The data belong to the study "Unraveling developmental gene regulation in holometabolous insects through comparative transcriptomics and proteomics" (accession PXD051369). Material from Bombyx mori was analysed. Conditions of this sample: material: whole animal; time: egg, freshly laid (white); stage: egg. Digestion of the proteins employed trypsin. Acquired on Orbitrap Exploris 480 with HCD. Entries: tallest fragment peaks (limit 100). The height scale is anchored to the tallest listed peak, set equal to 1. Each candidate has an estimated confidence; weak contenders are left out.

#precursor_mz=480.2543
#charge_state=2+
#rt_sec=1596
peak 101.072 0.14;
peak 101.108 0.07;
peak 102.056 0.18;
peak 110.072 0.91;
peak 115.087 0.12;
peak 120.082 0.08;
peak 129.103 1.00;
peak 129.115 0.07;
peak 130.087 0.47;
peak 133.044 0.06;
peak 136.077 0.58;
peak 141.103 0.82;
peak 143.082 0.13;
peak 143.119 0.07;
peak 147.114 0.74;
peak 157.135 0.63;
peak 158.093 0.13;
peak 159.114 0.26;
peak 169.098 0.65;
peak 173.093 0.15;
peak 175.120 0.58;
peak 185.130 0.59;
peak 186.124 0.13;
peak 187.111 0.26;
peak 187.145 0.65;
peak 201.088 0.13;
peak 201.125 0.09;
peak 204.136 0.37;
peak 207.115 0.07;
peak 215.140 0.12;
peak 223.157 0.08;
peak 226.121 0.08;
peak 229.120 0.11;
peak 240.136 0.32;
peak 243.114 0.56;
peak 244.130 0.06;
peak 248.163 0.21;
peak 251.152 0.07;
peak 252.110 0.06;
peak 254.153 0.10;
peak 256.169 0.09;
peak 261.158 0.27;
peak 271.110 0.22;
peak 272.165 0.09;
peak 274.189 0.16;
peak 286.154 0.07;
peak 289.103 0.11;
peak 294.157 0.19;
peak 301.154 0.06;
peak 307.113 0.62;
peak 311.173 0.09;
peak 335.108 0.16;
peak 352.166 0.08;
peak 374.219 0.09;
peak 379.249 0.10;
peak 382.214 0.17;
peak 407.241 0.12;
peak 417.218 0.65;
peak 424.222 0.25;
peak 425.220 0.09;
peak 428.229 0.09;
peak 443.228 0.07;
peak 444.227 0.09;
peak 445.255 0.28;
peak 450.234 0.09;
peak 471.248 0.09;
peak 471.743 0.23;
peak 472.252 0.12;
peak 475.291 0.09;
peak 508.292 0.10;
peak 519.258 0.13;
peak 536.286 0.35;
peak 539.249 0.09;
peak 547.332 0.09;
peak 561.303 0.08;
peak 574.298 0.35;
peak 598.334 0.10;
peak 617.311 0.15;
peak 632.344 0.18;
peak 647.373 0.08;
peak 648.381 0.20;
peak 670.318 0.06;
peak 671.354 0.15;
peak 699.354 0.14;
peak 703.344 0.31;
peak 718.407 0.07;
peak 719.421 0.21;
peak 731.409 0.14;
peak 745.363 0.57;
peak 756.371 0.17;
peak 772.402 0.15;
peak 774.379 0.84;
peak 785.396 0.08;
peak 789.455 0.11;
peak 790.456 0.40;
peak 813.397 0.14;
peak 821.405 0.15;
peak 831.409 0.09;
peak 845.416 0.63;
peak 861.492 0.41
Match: IAAEEAAQR at M+1 (prob. 0.90)
Monoisotopic mass: 957.4880 Da | Intensity explained: 22% | Bonds covered: 7 of 8 | Observed mass: 958.494 Da (M+1 peak)
Fragment matches: immonium Q at 101.072, immonium E at 102.056, immonium R at 129.115, a2 at 157.135, y1-NH3 at 158.093, y1 at 175.120, b2 at 185.130, b3 at 256.169, y2-NH3 at 286.154, y3 at 374.219, y4-NH3 at 428.229, y4 at 445.255, y5 at 574.298, y6 at 703.344, y7-H2O at 756.371, y7 at 774.379, y8 at 845.416